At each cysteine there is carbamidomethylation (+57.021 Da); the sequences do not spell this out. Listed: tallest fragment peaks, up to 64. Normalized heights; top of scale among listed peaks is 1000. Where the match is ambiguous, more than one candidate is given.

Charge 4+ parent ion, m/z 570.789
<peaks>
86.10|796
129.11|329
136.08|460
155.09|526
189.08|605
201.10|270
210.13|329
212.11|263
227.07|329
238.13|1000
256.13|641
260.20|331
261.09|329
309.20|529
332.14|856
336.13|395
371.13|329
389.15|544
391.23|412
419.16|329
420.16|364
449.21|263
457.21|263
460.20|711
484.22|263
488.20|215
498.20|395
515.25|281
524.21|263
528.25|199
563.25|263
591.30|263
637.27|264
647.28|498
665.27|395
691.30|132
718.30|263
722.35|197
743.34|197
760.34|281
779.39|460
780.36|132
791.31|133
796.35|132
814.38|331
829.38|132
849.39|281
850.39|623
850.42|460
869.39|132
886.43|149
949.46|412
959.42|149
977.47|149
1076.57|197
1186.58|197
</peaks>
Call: LSEDGYLAAGVPGTVAGMEAMLK (probable)
Modifications: none | Matched intensity: 18% | Backbone bonds with an ion: 8 of 22 | Measured neutral mass: 2279.127 Da | Residues the ladder does not order: L1-Y6, L7-A8, A9-G10, V11-V15, E19-A20, M21-K23
Ion assignments: y7 (779.39); y8 (850.42); y3 (391.23); a10 (949.46); b6 (665.27); b7-H2O (760.34); b8 (849.39); y5 (591.30); y6 (722.35); y12-H2O (1186.58); b10 (977.47)

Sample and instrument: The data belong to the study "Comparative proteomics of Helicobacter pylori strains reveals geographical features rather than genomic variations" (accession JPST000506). Recorded for this sample: organism: Helicobacter pylori. The proteins underwent trypsin digestion.